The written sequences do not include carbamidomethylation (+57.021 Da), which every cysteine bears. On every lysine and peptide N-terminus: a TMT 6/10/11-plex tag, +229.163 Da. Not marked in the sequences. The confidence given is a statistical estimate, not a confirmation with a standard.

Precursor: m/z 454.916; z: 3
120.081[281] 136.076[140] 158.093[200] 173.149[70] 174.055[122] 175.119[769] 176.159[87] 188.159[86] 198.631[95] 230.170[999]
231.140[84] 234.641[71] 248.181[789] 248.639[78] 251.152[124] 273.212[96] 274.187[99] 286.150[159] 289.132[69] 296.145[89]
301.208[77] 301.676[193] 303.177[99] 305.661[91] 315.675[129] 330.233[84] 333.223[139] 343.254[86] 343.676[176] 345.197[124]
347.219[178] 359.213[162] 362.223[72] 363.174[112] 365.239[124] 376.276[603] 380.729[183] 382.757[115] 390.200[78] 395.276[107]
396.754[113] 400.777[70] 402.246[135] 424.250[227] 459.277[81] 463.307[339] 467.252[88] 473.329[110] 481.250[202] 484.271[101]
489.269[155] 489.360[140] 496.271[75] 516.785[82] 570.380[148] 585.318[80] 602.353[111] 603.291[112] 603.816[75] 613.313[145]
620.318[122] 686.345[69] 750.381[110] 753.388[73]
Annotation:
ion	m/z
y1	175.119
y2	303.177
y3	402.246
y4	620.318
b1	345.197
b2++	251.152
b3++	315.675
b5++	481.250
y1-NH3	158.093
y2-NH3	286.150
y4-NH3	603.291
b2-NH3	484.271
b3-NH3	613.313
cleaved tag	230.170
Sequence: DRELW[Dioxidation]VQR 90%
Bonds covered: 7 of 7; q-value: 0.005; Source protein: Ubiquitin-fold modifier-conjugating enzyme 1 (UFC1, Q9Y3C8); Measured neutral mass: 1361.726 Da

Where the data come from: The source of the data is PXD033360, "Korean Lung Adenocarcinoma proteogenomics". The sample is from Homo sapiens. Conditions of this sample: material: lung tissue; clinical group: never-smoker lung adenocarcinoma without EGFR or ALK alteration; extract: tryptic peptides, high-pH reversed-phase fraction, global proteome; fraction: 8. Proteolysis was carried out with trypsin. Run on Q Exactive, fragmented with HCD.